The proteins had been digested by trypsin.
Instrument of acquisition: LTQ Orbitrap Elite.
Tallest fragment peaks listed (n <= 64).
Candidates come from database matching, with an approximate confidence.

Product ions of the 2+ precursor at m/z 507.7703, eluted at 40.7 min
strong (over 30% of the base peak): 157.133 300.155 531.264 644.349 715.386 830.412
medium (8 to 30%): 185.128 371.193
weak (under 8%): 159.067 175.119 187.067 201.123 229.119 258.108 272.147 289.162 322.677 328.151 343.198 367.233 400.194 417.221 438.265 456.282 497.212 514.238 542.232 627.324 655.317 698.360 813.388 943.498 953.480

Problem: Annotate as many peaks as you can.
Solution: 175.119 y1 +R; 289.162 y2 +N; 417.221 y3 +Q; 531.264 y4 +N; 644.349 y5 +I; 322.677 y5++; 715.386 y6 +A; 830.412 y7 +D; 943.498 y8 +L; 185.128 b2 +AL; 300.155 b3 +D; 371.193 b4 +A; 400.194 y3-NH3; 514.238 y4-NH3; 627.324 y5-NH3; 698.360 y6-NH3; 813.388 y7-NH3; 157.133 a2; 343.198 a4; 201.123 int(LD-CO); 229.119 int(LD)

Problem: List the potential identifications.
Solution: ALDAINQNR (near certain)